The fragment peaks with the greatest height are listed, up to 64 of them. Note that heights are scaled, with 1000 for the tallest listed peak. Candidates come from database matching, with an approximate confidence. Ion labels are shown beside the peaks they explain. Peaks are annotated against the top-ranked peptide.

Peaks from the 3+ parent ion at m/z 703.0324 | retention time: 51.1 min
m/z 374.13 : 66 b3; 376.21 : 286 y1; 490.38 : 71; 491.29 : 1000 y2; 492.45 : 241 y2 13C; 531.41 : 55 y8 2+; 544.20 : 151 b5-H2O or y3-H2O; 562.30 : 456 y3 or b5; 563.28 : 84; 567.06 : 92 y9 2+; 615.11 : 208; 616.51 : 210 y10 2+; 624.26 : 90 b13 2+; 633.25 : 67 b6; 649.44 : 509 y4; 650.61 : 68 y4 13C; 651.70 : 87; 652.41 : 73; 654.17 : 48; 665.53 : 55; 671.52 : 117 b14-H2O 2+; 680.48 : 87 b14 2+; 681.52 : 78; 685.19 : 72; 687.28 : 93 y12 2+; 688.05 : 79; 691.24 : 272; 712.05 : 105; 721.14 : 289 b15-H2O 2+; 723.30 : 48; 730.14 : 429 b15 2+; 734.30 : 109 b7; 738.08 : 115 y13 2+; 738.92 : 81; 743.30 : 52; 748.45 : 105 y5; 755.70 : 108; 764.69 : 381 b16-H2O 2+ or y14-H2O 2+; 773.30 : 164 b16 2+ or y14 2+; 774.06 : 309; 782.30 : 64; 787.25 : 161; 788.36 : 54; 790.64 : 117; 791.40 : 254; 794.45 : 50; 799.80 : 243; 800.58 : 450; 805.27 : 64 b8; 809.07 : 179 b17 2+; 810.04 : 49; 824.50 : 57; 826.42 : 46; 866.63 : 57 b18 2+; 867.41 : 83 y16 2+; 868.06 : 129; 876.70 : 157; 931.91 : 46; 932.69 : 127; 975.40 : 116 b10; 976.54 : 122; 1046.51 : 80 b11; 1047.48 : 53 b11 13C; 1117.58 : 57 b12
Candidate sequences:
1) [Acetyl]-AMESTATAAVAAELVSADK[TMT6plex], probability 99%
Modified residues: acetylation on the N-terminus and a TMT 6/10/11-plex tag on K19 | Calculated monoisotopic mass: 2106.0717 Da | Share of listed intensity explained: 60% | Bonds covered: 13 of 18 | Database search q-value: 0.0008 | Protein: Nuclear autoantigenic sperm protein (NASP, P49321) | Taxon: Homo sapiens | Neutral mass: 2106.075 Da

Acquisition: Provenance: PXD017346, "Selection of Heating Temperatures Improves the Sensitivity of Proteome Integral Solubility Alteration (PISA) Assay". The sample material stems from Homo sapiens. Recorded for this sample: material: cell line lysate. Enzyme used for proteolysis: trypsin. Peptides were fragmented with CID and the spectra were recorded on Orbitrap Fusion. Fragment tolerance: 0.5 m/z.